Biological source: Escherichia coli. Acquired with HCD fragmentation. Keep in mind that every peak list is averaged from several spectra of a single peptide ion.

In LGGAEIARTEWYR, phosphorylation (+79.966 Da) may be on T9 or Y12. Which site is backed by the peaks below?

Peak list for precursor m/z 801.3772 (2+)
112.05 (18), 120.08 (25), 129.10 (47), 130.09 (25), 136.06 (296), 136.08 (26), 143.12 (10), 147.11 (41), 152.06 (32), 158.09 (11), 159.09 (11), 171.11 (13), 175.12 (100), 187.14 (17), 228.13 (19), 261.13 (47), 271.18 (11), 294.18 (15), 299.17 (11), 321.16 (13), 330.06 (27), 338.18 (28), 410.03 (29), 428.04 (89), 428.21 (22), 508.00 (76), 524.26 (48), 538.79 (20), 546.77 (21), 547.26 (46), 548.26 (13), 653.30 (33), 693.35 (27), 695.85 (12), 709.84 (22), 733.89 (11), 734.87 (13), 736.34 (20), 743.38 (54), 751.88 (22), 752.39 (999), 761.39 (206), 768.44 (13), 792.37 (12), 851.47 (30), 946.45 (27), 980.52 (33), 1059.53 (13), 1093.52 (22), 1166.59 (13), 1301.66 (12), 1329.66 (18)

The fragment evidence, y2+ at 338.18, y3+ at 524.26 and y4+ at 653.30, agrees with T9 but not with Y12. The modified residue is T9: LGGAEIART[+79.9663]EWYR.

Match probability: 0.99
Annotated peaks:
175.12 → y1+
338.18 → y2+
524.26 → y3+
653.30 → y4+
171.11 → b2+
228.13 → b3+
299.17 → b4+
428.21 → b5+
768.44 → b8+
158.09 → y1-NH3+
321.16 → y2-NH3+
736.34 → y5-H3PO4+
538.79 → y8-H3PO4++
695.85 → y12-H3PO4++
851.47 → b9-H3PO4+
980.52 → b10-H3PO4+
1166.59 → b11-H3PO4+
1329.66 → b12-H3PO4+
143.12 → a2+
271.18 → a4+
752.39 → precursor-H3PO4++
792.37 → precursor-H2O++
136.08 → Y immonium
159.09 → W immonium